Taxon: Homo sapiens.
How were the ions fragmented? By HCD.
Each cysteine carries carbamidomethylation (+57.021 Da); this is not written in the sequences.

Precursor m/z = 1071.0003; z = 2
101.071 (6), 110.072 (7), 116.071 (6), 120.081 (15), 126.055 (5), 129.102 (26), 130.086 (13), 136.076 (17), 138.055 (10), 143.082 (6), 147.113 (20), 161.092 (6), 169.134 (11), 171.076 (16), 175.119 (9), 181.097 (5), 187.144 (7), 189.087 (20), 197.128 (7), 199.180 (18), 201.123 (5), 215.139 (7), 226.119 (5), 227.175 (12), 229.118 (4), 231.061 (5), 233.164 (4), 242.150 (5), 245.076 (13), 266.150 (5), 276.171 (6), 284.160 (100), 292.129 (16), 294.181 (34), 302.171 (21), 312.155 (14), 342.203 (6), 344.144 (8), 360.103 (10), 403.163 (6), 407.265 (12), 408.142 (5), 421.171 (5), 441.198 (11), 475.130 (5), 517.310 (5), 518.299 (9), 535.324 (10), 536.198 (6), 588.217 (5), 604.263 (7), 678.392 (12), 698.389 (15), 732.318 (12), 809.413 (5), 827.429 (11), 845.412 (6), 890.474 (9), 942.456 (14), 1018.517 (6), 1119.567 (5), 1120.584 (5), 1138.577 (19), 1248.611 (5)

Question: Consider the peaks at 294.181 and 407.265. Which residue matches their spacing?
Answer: Taking the difference yields 113.084, in agreement with leucine or isoleucine (L/I), residue mass 113.084.

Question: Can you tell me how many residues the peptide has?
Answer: Residue count: 18.

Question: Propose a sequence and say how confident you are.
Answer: STIIDDEDNPVDEYQIFK 99%

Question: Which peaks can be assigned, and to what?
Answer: 147.113 y_1; 294.181 y_2; 407.265 y_3; 535.324 y_4; 698.389 y_5; 827.429 y_6; 942.456 y_7; 1138.577 y_9; 189.087 b_2; 302.171 b_3; 129.102 y_1-H2O; 130.086 y_1-NH3; 276.171 y_2-H2O; 517.310 y_4-H2O; 518.299 y_4-NH3; 809.413 y_6-H2O; 171.076 b_2-H2O; 284.160 b_3-H2O; 161.092 a_2; 169.134 int(PV-CO); 187.144 int(TI-CO); 197.128 int(PV); 199.180 int(II-CO); 201.123 int(ID-CO); 215.139 int(TI); 227.175 int(II); 229.118 int(ID); 231.061 int(DD); 242.150 int(QI); 245.076 int(DE); 292.129 int(YQ); 312.155 int(PVD); 342.203 int(IID); 344.144 int(IDD); 360.103 int(DDE); 403.163 int(EYQ-H2O); 408.142 int(DEY); 421.171 int(EYQ); 441.198 int(PVDE); 475.130 int(DDED); 536.198 int(DEYQ); 604.263 int(PVDEY); 732.318 int(PVDEYQ); 101.071 Q immonium; 120.081 F immonium; 136.076 Y immonium